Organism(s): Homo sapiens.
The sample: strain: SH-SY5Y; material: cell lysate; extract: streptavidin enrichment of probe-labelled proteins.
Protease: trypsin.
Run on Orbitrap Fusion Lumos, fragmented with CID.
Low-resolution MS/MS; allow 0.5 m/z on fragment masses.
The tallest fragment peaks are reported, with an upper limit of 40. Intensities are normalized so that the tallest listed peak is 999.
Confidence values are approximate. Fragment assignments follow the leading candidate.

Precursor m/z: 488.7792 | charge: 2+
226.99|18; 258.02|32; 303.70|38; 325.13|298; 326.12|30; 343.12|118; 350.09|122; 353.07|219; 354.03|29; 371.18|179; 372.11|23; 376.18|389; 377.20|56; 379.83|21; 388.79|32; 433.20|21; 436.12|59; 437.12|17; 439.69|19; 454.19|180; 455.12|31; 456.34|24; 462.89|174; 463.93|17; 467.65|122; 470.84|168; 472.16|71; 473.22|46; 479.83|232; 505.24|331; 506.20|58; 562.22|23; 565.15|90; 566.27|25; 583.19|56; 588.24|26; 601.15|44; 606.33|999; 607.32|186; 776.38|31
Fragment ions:
| m/z | ion |
|---|---|
| 376.18 | y1+ |
| 505.24 | y2+ |
| 606.33 | y3+ |
| 776.38 | y5+ |
| 388.79 | y5++ |
| 258.02 | b3+ |
| 371.18 | b4+ |
| 472.16 | b5+ |
| 601.15 | b6+ |
| 588.24 | y3-H2O+ |
| 353.07 | b4-H2O+ |
| 454.19 | b5-H2O+ |
| 583.19 | b6-H2O+ |
| 343.12 | a4+ |
| 479.83 | parent-H2O++ |
| 354.03 | b4-H2O+ 13C |
| 372.11 | b4+ 13C |
| 377.20 | y1+ 13C |
| 455.12 | b5-H2O+ 13C |
| 506.20 | y2+ 13C |
| 607.32 | y3+ 13C |
Proposed peptides:
1) EAGITEK[+229.1629] (prob. 98%)
PTMs: a TMT 6/10/11-plex tag on K7
Formula: C39[13C]4H74N9[15N]O15
Mass error: -0.1 ppm
Matched intensity: 71%
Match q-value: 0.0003
From protein: Triosephosphate isomerase (TPI1, P60174)
Organism: Homo sapiens
Neutral mass: 975.544 Da